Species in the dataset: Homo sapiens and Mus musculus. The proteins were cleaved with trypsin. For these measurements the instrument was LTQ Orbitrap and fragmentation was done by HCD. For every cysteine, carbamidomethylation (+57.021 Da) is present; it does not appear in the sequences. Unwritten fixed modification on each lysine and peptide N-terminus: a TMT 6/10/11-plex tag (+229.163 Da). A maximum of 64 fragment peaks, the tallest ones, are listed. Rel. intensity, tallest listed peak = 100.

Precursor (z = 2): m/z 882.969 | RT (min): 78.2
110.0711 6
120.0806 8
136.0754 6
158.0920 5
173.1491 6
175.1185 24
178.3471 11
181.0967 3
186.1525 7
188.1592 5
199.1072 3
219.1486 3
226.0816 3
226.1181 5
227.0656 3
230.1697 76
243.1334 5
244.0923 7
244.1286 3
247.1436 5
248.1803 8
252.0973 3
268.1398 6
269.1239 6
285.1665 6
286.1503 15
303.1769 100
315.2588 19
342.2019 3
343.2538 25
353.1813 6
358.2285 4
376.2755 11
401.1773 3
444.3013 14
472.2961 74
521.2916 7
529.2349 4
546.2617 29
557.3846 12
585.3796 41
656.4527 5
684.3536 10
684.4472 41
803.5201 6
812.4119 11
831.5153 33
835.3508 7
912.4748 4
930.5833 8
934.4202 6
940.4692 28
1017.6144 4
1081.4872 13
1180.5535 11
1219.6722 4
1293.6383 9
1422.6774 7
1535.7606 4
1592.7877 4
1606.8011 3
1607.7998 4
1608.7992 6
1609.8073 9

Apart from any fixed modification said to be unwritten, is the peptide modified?
None to report.

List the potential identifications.
LEIVFVSSDQDQR [firm]

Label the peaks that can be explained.
  120.08 imm F
  158.09 y1-NH3
  175.12 y1
  219.15 VF-CO internal
  230.17 whole tag
  243.13 EI internal
  244.09 DQ internal
  247.14 VF internal
  285.17 y2-H2O
  286.15 y2-NH3
  303.18 y2
  315.26 a1
  342.20 EIV internal
  343.25 b1
  401.18 y3-NH3
  444.30 a2
  472.30 b2
  529.23 y4-NH3
  546.26 y4
  557.38 a3
  585.38 b3
  656.45 a4
  684.45 b4
  803.52 a5
  831.52 b5
  835.35 y7
  930.58 b6
  934.42 y8
  1017.61 b7
  1081.49 y9
  1180.55 y10
  1219.67 b9
  1293.64 y11
  1422.68 y12